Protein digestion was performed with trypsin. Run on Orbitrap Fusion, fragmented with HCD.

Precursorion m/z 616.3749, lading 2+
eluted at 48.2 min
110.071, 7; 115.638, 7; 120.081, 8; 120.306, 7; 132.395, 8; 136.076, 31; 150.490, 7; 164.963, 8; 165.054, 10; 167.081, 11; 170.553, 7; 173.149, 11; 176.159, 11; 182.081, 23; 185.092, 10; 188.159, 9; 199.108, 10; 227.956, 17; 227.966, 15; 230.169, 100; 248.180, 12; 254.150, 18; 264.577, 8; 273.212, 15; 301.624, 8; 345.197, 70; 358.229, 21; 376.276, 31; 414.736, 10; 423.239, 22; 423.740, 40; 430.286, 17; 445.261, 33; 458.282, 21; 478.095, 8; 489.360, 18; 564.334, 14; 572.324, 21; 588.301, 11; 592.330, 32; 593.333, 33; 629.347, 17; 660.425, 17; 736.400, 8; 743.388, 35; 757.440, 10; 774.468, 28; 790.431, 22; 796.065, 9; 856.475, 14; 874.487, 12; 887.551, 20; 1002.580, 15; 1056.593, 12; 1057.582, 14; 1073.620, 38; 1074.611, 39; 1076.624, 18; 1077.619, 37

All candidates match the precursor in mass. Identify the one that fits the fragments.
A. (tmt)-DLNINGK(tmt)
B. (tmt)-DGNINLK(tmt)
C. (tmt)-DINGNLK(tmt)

C - (tmt)-DINGNLK(tmt).

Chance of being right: 99%
Marked peaks: 230.169 = whole tag; 345.197 = b1; 743.388 = b5; 376.276 = y1; 774.468 = y5; 458.282 = b2; 572.324 = b3; 887.551 = y6; 489.360 = y2; 629.347 = b4; 430.286 = a2; 660.425 = y4; 856.475 = b6; 757.440 = y5-NH3